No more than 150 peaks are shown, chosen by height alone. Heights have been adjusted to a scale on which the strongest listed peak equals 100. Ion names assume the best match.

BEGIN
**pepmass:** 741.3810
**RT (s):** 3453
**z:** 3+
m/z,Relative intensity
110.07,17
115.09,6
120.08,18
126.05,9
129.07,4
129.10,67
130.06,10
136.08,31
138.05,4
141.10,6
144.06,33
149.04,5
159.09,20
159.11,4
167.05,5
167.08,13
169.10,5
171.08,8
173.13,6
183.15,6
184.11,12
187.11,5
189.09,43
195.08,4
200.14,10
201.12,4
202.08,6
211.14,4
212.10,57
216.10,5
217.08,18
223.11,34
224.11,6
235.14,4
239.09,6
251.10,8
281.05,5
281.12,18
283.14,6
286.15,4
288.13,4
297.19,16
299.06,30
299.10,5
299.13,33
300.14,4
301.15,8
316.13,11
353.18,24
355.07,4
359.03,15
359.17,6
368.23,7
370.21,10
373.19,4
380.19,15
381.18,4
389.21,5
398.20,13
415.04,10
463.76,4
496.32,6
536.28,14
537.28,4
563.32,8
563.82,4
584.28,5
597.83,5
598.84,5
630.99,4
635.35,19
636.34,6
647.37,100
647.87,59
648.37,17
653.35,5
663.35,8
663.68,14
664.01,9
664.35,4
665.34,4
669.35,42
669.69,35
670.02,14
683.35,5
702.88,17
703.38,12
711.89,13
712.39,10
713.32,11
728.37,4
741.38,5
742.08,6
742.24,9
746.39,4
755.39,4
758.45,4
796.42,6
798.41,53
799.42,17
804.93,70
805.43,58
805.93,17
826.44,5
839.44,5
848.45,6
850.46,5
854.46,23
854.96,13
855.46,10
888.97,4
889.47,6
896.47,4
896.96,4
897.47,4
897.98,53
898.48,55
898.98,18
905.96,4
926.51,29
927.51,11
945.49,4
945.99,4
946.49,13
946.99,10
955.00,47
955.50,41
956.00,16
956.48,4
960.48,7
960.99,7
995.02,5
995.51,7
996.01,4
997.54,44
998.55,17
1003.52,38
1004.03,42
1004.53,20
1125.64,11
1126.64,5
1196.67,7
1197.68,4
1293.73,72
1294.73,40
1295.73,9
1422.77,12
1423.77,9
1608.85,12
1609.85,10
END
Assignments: 389.21 y3+ +RDV, 536.28 y4+ +F, 635.35 y5+ +V, 798.41 y6+ +Y, 926.51 y7+ +K, 463.76 y7++, 997.54 y8+ +A, 1125.64 y9+ +K, 563.32 y9++, 1196.67 y10+ +A, 1293.73 y11+ +P, 647.37 y11++, 1422.77 y12+ +E, 711.89 y12++, 1608.85 y13+ +W, 804.93 y13++, 854.46 y14++ +V, 897.98 y15++ +S, 955.00 y16++ +N, 1003.52 y17++ +P, 669.35 y17+++, 217.08 b2+ +DT, 995.51 b17++, 702.88 y12-H2O++, 946.49 y16-NH3++, 995.02 y17-NH3++, 189.09 a2+, 141.10 int(PA-CO), 159.11 int(SV-CO), 169.10 int(PA), 184.11 int(PN-CO), 187.11 int(SV), 200.14 int(AK), 202.08 int(NS), 212.10 int(PN), 281.12 int(PNS-H2O), 283.14 int(NSV-H2O), 286.15 int(VW), 288.13 int(WE-CO), 297.19 int(PAK), 299.13 int(PNS), 301.15 int(NSV), 316.13 int(WE), 368.23 int(PAKA), 373.19 int(SVW), 398.20 int(PNSV), 496.32 int(PAKAK), 584.28 int(PNSVW), 713.32 int(PNSVWE), 120.08 imm F, 136.08 imm Y, 159.09 imm W, 300.14 int(PNS) iso1, 537.28 y4+ iso1, 563.82 y9++ iso1, 647.87 y11++ iso1, 648.37 y11++ iso2, 669.69 y17+++ iso1, 670.02 y17+++ iso2, 703.38 y12-H2O++ iso1, 712.39 y12++ iso1, 799.42 y6+ iso1, 805.43 y13++ iso1, 805.93 y13++ iso2, 854.96 y14++ iso1, 855.46 y14++ iso2, 898.48 y15++ iso1, 898.98 y15++ iso2, 927.51 y7+ iso1, 946.99 y16-NH3++ iso1, 955.50 y16++ iso1, 956.00 y16++ iso2, 996.01 b17++ iso1, 998.55 y8+ iso1, 1004.03 y17++ iso1, 1004.53 y17++ iso2, 1126.64 y9+ iso1, 1197.68 y10+ iso1, 1294.73 y11+ iso1, 1295.73 y11+ iso2, 1423.77 y12+ iso1, 1609.85 y13+ iso1
Interpretation: DTPNSVWEPAKAKYVFRDV
Estimated probability: 99%
Competing matches: none found
Mods: none
Precursor error: +2.0 ppm
Matched intensity: 75%
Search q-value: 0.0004
Order not fixed by the main ion series: D1-T2, D18-V19

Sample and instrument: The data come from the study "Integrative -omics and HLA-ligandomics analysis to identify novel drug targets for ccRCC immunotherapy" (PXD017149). The biological material was derived from Homo sapiens. Conditions of this sample: material: tumor tissue; clinical group: clear cell renal cell carcinoma; extract: HLA class II peptides (Tü39 and L243 immunoprecipitation). Proteolytic digestion was not part of the sample preparation. Instrument: LTQ Orbitrap, HCD.